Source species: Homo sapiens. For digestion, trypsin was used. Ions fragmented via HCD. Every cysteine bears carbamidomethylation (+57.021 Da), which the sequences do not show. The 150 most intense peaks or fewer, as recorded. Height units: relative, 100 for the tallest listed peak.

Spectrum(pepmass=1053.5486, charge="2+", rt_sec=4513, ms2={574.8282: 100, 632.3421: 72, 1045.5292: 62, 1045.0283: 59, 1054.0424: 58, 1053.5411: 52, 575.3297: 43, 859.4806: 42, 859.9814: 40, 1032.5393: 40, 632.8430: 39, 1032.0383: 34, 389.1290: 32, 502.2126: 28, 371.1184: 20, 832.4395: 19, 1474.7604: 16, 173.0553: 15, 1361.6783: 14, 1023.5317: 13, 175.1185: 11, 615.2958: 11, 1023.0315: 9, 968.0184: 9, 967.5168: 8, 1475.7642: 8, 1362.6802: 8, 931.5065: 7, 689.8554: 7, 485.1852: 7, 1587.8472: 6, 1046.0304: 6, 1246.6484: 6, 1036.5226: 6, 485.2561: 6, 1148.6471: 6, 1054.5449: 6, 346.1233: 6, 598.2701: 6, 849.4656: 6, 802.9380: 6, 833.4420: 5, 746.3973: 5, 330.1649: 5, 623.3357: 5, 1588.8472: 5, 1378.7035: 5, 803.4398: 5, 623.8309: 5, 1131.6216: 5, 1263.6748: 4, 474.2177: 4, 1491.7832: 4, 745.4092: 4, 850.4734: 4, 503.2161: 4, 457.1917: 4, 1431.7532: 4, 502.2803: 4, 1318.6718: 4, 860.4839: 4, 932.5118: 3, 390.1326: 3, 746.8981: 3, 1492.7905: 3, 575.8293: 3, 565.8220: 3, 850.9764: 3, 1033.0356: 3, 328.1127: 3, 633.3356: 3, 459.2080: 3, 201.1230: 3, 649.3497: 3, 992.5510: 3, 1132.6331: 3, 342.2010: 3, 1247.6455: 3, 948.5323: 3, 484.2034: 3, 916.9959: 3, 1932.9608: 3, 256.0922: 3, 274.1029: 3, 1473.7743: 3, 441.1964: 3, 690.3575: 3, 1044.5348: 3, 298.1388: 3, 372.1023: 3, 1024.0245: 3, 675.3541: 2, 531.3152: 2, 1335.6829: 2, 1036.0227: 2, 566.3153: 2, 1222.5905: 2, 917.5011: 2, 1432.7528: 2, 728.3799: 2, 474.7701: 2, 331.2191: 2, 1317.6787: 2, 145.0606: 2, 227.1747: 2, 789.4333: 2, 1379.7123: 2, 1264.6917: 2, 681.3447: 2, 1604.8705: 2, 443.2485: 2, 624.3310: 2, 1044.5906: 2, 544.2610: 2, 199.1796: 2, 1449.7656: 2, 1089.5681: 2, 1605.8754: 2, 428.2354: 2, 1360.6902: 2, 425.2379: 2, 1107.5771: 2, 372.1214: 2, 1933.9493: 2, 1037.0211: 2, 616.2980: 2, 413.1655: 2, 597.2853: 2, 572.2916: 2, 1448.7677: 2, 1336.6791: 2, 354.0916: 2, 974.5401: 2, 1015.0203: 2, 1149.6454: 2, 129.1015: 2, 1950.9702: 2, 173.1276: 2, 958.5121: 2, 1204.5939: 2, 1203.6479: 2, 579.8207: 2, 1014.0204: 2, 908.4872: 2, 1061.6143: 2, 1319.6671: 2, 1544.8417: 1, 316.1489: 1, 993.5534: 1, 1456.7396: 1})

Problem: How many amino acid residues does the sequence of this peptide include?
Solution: Length: 18 residues.

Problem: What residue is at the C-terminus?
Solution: R = arginine.

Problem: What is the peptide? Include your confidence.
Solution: (carb)-ETDLLLDDSLVSIFGNRR, 0.99

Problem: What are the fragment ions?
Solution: 145.0606: a1, 173.0553: b1, 173.1276: int SL-CO, 175.1185: y1, 199.1796: int LL-CO, 201.1230: int SL, 227.1747: int LL, 256.0922: b2-H2O, 274.1029: b2, 298.1388: int DSL-H2O, 316.1489: int DSL, 330.1649: int TDL, 331.2191: y2, 342.2010: int DLL, 371.1184: b3-H2O, 372.1214: b3-H2O M+1, 389.1290: b3, 390.1326: b3 M+1, 428.2354: y3-NH3, 443.2485: int TDLL, 474.2177: a4, 484.2034: b4-H2O, 485.2561: y4-NH3, 502.2126: b4, 502.2803: y4, 503.2161: b4 M+1, 531.3152: y9++, 565.8220: y10-H2O++, 566.3153: y10-NH3++, 574.8282: y10++, 575.3297: y10++ M+1, 575.8293: y10++ M+2, 597.2853: b5-H2O, 615.2958: b5, 616.2980: b5 M+1, 623.3357: y11-H2O++, 632.3421: y11++, 632.8430: y11++ M+1, 649.3497: y5, 681.3447: y12-NH3++, 689.8554: y12++, 690.3575: y12++ M+1, 728.3799: b6, 745.4092: y6-NH3, 746.3973: y13++, 746.8981: y13++ M+1, 802.9380: y14++, 803.4398: y14++ M+1, 832.4395: y7-NH3, 833.4420: y7-NH3 M+1, 849.4656: y7, 850.4734: y7 M+1, 859.4806: y15++, 859.9814: y15++ M+1, 860.4839: y15++ M+2, 908.4872: y16-NH3++, 916.9959: y16++, 917.5011: y16++ M+1, 931.5065: y8-NH3, 932.5118: y8-NH3 M+1, 948.5323: y8, 958.5121: y17-H2O++, 967.5168: y17++, 968.0184: y17++ M+1, 1044.5348: parent-H2O++, 1044.5906: y9-NH3, 1045.0283: parent-NH3++, 1045.5292: parent-NH3++ M+1, 1046.0304: parent-NH3++ M+2, 1053.5411: parent++, 1054.0424: parent++ M+1, 1054.5449: parent++ M+2, 1061.6143: y9, 1131.6216: y10-NH3, 1132.6331: y10-NH3 M+1, 1148.6471: y10, 1149.6454: y10 M+1, 1246.6484: y11-NH3, 1247.6455: y11-NH3 M+1, 1263.6748: y11, 1360.6902: y12-H2O, 1361.6783: y12-NH3, 1362.6802: y12-NH3 M+1, 1378.7035: y12, 1379.7123: y12 M+1, 1473.7743: y13-H2O, 1474.7604: y13-NH3, 1475.7642: y13-NH3 M+1, 1491.7832: y13, 1492.7905: y13 M+1, 1587.8472: y14-NH3, 1588.8472: y14-NH3 M+1, 1604.8705: y14, 1605.8754: y14 M+1

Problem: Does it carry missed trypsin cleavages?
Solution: After R17; 1 in total.

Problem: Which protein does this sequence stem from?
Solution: Peroxiredoxin-5, mitochondrial (PRDX5, P30044), residues 160 to 177.